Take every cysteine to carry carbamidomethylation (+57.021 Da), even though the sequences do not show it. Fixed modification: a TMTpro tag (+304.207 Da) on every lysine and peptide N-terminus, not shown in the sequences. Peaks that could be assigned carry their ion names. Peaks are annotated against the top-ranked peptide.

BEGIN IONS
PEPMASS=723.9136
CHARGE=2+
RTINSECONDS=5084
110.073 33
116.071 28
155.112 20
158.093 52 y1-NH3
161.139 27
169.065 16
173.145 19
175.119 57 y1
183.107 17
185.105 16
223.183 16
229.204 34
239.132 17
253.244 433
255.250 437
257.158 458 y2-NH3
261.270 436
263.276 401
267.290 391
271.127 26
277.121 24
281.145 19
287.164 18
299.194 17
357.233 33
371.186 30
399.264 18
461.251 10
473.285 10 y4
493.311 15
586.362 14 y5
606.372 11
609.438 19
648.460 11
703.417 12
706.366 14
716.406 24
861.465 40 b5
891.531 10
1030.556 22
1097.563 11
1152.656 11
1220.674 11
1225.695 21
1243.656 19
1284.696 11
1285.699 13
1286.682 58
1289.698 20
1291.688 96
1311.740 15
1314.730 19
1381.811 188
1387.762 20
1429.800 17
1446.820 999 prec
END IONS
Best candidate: LANEEIAQVR
ID confidence: very likely
Modified residues: only the fixed ones; Elemental formula: C56[13C]7H108N16[15N]2O20; Calculated monoisotopic mass: 1445.8163 Da; Mass error: -2.5 ppm; Bonds covered: 3 of 9; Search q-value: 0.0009; Stretches of unproven order: L1-E5, A7-V9

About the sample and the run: The biological source of the sample is Cricetulus griseus. Sample conditions: run type: fraction series; strain: CHO-K1 GS; material: cells; extract: tryptic peptides, high pH reversed-phase fraction; fraction: fraction 2. Protease used: trypsin. Measured on timsTOF Pro.